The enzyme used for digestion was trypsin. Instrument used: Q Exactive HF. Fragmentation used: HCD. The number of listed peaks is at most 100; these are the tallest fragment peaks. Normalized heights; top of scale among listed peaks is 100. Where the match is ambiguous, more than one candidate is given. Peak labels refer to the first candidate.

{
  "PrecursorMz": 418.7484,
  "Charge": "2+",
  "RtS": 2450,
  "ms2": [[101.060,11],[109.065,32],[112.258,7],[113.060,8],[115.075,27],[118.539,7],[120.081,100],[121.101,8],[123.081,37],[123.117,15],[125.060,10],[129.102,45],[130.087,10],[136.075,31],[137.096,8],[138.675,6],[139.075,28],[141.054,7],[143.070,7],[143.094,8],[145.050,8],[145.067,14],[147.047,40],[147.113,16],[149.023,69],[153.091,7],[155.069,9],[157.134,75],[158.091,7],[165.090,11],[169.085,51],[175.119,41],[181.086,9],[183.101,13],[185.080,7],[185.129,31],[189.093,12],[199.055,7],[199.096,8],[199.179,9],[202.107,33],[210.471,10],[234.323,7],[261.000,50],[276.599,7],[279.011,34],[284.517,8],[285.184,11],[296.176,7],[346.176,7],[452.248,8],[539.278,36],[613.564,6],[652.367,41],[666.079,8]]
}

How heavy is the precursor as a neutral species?
835.482 Da, obtained as 2 × (m/z − 1.00728).

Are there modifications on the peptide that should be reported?
No, nothing to report.

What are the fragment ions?
mz,ion
147.113,y1
452.248,y4
539.278,y5
652.367,y6
185.129,b2
129.102,y1-H2O
130.087,y1-NH3
157.134,a2
120.081,imm F

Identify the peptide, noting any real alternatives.
ALLSTGFK 0.95

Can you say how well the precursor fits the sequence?
The calculated value is m/z 418.7475, and the resulting error is +2.3 ppm.

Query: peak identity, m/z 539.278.
m/z 539.278 is identified as y5, representing the last 5 residues (STGFK), charge 1+.

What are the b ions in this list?
b2.

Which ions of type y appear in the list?
y1, y4, y5 and y6.